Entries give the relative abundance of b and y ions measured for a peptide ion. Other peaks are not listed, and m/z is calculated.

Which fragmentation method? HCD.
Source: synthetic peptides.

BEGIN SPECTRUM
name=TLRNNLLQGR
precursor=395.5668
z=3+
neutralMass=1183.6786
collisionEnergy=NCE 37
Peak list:
  175.1190 42 y1
  215.1390 6 b2
  232.1404 26 y2
  300.1666 4 b5++
  360.1990 100 y3
  371.2401 12 b3
  473.2831 85 y4
  485.2831 18 b4
  485.7807 8 y8++
  542.3227 5 y9++
  586.3671 4 y5
  599.3260 97 b5
  700.4100 1 y6
  712.4100 11 b6
  814.4530 2 y7
END SPECTRUM

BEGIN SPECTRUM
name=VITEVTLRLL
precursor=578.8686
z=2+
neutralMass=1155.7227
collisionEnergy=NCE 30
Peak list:
  132.1019 8 y1
  213.1598 33 b2
  245.1860 7 y2
  314.2074 9 b3
  443.2500 8 b4
  514.3712 5 y4
  615.4188 35 y5
  714.4872 38 y6
  843.5298 29 y7
  944.5775 100 y8
  1057.6616 5 y9
END SPECTRUM

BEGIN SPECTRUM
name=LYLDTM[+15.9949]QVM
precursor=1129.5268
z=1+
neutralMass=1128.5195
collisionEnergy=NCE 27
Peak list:
  150.0583 11 y1
  277.1547 32 b2
  505.2657 16 b4
  524.2207 31 y4
  606.3134 38 b5
  625.2684 23 y5
  753.3488 44 b6
  881.4073 100 b7
  980.4758 85 b8
END SPECTRUM

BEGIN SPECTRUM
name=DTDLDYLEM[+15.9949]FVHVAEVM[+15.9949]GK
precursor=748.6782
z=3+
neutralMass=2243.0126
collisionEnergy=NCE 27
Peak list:
  147.1128 1 y1
  204.1343 3 y2
  217.0819 19 b2
  332.1089 44 b3
  351.1697 2 y3
  443.7262 3 y8++
  445.1929 7 b4
  450.2381 3 y4
  560.2198 13 b5
  566.7946 3 y10++
  640.3123 12 y11++
  650.3178 5 y6
  704.8336 39 y12++
  723.2832 3 b6
  761.3756 49 y13++
  836.3672 3 b7
  842.9073 68 y14++
  886.4451 10 y8
  900.4208 100 y15++
  956.9628 27 y16++
  1014.4763 41 y17++
  1132.5819 2 y10
END SPECTRUM

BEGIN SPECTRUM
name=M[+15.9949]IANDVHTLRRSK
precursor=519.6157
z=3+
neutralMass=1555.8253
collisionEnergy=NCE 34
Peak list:
  147.1128 1 y1
  261.1267 6 b2
  332.1638 3 b3
  380.7430 2 y6++
  390.2459 1 y3
  449.2725 5 y7++
  498.8067 31 y8++
  556.3202 7 y9++
  613.3416 24 y10++
  648.8602 100 y11++
  705.4022 16 y12++
END SPECTRUM